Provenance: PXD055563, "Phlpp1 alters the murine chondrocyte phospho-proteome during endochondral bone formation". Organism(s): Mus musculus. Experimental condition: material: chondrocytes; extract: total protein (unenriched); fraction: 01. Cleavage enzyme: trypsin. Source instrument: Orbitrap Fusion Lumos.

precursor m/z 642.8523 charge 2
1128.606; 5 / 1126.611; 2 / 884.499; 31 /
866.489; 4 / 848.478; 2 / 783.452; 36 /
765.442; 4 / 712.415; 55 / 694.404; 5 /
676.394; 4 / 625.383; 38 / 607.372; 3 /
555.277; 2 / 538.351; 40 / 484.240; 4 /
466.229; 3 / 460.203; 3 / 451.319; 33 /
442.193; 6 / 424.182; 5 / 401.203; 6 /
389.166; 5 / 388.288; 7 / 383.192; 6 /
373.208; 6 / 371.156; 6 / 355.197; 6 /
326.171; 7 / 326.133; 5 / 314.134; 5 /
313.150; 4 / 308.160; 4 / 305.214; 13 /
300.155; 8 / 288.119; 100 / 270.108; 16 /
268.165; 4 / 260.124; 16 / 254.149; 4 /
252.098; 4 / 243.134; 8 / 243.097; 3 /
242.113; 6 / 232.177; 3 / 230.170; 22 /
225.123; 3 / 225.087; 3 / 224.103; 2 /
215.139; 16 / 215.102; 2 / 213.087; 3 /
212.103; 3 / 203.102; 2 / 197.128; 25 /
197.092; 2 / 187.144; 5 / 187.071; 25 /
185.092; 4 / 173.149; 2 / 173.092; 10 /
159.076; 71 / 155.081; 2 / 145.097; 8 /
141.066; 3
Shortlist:
* TGEITASSSK[TMTpro] [very strong]
Modified residues: a TMTpro tag on K10; Calculated mass: 1283.6894 Da; Mass error: +0.5 ppm; Matched intensity: 80%; Protein: Nuclear protein localization protein 4 homolog (Nploc4, P60670); Taxon: Mus musculus; Observed mass: 1283.690 Da; Stretches of unproven order: T1-G2
Peak annotations: 141.066: b_2-H2O, 145.097: internal TA-CO, 155.081: internal TA-H2O, 159.076: b_2, 173.092: internal TA, 187.071: internal GE, 187.144: internal IT-CO, 197.128: internal IT-H2O, 215.139: internal IT, 225.123: internal EI-H2O, 243.134: internal EI, 260.124: a_3, 270.108: b_3-H2O, 288.119: b_3, 300.155: internal GEI, 305.214: tag ion, 373.208: a_4, 383.192: b_4-H2O, 401.203: b_4, 451.319: y_1, 484.240: b_5-H2O, 538.351: y_2, 555.277: b_6-H2O, 607.372: y_3-H2O, 625.383: y_3, 694.404: y_4-H2O, 712.415: y_4, 765.442: y_5-H2O, 783.452: y_5, 866.489: y_6-H2O, 884.499: y_6